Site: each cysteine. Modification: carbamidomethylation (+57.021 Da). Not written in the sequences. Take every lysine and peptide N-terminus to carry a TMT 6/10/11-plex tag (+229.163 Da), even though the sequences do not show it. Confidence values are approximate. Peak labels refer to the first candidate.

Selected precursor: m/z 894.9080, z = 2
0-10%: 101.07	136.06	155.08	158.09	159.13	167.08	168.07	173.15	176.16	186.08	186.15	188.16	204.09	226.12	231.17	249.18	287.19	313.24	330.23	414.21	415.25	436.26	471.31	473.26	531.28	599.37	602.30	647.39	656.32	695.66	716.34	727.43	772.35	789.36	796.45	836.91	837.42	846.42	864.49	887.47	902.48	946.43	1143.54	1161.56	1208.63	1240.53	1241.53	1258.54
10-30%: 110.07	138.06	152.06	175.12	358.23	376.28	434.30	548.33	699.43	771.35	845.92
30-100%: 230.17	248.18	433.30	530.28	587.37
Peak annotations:
158.09 y1-NH3
175.12 y1
287.19 y2-NH3
415.25 y3-H2O
433.30 y3
434.30 y3 isotope
473.26 b1
530.28 y4 or b2
887.47 y5
902.48 b4
Rank 1: Y[Phospho]GY[Phospho]EKPEER
Reliability: uncertain
Competing matches: RGSGSDQESQS[Phospho]VSR, outside chance
The evidence is split between these peptides.
Precursor neutral mass: 1787.801 Da

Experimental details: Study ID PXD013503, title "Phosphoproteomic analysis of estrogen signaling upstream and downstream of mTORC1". Sample origin: Homo sapiens. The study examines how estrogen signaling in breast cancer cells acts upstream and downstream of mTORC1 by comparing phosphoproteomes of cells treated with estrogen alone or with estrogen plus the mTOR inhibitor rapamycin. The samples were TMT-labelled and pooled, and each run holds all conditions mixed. Recorded for this sample: strain: MCF-7; material: cells; mixed conditions: estrogen; estrogen plus rapamycin. Spectrometer: Q Exactive. Fragment masses are of low resolution, good to about 0.5 m/z.